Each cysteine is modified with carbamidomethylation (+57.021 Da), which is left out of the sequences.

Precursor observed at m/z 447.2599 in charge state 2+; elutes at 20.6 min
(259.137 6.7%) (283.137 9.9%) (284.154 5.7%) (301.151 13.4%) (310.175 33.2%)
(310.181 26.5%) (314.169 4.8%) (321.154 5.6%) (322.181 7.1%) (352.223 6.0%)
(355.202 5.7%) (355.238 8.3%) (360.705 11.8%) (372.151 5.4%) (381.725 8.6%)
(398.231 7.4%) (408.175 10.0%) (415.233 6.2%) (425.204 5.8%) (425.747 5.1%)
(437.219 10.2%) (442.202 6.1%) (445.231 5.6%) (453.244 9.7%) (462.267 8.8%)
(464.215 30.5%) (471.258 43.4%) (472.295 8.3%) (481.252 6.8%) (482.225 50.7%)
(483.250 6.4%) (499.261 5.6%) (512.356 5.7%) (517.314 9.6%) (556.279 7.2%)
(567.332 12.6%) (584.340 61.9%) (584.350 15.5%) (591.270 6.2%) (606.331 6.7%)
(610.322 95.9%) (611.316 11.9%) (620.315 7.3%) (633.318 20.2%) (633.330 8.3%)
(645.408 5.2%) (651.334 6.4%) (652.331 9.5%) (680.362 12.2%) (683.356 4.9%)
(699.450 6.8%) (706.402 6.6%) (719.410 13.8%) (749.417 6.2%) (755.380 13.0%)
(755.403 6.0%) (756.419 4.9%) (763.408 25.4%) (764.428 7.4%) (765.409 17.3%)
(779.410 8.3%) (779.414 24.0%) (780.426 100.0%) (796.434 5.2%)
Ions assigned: int KGD 301.151 | y(2) 310.175 | y(3)-NH3 408.175 | y(3) 425.204 | y(4)-H2O 464.215 | y(4) 482.225 | b(6) 584.340 | y(5) 610.322 | y(7) 780.426
Best hit: LGIKGDYK
Posterior probability: 0.99
Formula: C41H68N10O12 | Calculated monoisotopic mass: 892.5018 Da | Mass error: +3.8 ppm | Matched intensity: 43% | Species: Chryseobacterium nematophagum | Observed mass: 892.505 Da

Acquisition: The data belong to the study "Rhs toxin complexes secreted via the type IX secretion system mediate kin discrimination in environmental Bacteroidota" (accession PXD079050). Species sampled: Chryseobacterium nematophagum. Experimental condition: material: culture supernatant (secreted proteins); genotype: wild type; time: overnight culture; extract: TCA precipitation. The peptides result from digestion with trypsin. Acquisition instrument: timsTOF HT.